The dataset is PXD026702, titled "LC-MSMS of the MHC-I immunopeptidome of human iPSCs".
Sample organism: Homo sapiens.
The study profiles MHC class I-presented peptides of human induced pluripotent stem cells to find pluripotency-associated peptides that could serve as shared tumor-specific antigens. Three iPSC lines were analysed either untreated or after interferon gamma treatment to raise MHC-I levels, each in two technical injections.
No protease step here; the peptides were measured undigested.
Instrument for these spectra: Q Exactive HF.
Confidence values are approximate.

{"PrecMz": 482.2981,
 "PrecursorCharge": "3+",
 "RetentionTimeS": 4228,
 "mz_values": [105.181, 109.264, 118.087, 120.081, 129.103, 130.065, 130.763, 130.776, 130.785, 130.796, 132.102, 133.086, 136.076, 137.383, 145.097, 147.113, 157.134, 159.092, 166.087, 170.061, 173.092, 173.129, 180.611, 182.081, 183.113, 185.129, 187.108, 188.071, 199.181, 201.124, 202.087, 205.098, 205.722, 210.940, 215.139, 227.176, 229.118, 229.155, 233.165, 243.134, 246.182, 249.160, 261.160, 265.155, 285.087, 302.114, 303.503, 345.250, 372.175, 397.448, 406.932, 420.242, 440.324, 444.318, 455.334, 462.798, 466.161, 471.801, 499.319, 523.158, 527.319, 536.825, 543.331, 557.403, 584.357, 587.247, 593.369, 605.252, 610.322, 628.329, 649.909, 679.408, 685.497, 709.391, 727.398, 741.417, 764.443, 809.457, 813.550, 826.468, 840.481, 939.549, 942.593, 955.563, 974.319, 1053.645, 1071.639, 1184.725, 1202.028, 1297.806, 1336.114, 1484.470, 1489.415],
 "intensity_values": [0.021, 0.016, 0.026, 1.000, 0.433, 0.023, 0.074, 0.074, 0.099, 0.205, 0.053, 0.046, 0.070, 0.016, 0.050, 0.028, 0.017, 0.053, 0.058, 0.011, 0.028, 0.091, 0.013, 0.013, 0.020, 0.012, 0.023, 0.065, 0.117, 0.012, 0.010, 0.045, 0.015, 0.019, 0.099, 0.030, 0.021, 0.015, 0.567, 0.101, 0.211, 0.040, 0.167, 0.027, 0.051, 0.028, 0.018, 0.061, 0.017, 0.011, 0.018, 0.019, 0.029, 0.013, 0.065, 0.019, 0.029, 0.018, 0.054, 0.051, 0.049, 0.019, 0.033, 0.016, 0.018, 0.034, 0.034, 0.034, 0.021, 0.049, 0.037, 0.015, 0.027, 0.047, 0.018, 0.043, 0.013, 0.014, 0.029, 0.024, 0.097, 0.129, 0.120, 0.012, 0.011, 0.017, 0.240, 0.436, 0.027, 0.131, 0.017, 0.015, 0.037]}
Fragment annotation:
m/z 118.087: y1
m/z 120.081: imm(F)
m/z 173.129: y3++
m/z 199.181: int LI-CO
m/z 215.139: int IE-CO
m/z 227.176: int LI
m/z 229.155: y2-NH3
m/z 233.165: a2
m/z 243.134: int IE
m/z 246.182: y2
m/z 261.160: b2
m/z 345.250: y3
m/z 372.175: int IEE
m/z 440.324: int KIVV
m/z 444.318: y4
m/z 462.798: y8-H2O++
m/z 471.801: y8++
m/z 527.319: y9-H2O++
m/z 557.403: y5
m/z 584.357: y10-NH3++
m/z 685.497: y6
m/z 813.550: y7
m/z 942.593: y8
m/z 1071.639: y9
m/z 1184.725: y10
m/z 1297.806: y11
Best match: FLIEEQKIVVKV
Certainty: 0.99
Calculated monoisotopic mass: 1443.8701 Da
Error: +1.6 ppm
From protein: Large ribosomal subunit protein eL34 (RPL34, P49207)
Position in protein: 95-106
Protein's organism: Homo sapiens
Order taken from the database: none